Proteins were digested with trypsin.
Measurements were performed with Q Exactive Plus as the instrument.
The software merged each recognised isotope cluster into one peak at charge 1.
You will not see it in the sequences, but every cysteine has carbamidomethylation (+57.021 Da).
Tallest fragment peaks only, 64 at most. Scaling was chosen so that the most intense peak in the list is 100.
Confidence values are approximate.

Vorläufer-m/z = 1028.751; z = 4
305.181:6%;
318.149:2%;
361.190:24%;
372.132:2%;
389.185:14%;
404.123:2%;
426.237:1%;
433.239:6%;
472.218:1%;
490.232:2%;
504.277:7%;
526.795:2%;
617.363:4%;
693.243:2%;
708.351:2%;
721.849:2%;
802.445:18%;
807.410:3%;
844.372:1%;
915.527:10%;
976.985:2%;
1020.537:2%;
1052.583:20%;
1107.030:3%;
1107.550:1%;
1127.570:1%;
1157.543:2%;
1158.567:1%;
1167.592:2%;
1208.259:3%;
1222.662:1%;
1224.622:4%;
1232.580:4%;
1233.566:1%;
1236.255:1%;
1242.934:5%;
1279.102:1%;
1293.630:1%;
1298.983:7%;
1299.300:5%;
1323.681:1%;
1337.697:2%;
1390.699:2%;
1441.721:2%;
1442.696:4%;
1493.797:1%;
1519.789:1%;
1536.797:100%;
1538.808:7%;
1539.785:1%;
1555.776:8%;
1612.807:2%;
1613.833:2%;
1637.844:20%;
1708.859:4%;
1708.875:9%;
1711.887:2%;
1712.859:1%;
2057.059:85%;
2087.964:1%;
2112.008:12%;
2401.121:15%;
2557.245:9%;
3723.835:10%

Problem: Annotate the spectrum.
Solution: 305.18 (y_3), 318.15 (int M[Oxidation]GL), 361.19 (a_4), 372.13 (int PCN), 389.19 (b_4), 404.12 (int CNE), 426.24 (b_5-CH4SO), 433.24 (y_4), 472.22 (b_5-H2O), 490.23 (b_5), 504.28 (y_5), 526.80 (y_10++), 617.36 (y_6), 721.85 (b_13++), 802.45 (y_8), 915.53 (y_9), 1052.58 (y_10), 1107.03 (y_20++), 1157.54 (y_21++), 1208.26 (y_33+++), 1232.58 (b_11), 1279.10 (y_24++), 1442.70 (b_13), 1519.79 (y_14-NH3), 1536.80 (y_14), 1555.78 (b_14), 1612.81 (b_15), 1637.84 (y_15), 1708.88 (y_16), 1711.89 (b_16), 2112.01 (y_19), 2401.12 (y_22), 2557.25 (y_24), 3723.84 (y_34)

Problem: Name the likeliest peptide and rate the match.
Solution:
  AM[Oxidation]GLTDEDLNRPIIGVSTTCNEATPCNIHLGQLAQSAK	0.99

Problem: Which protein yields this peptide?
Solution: Dihydroxy-acid dehydratase (ilvD, A0A060HN71), residues 23 to 60.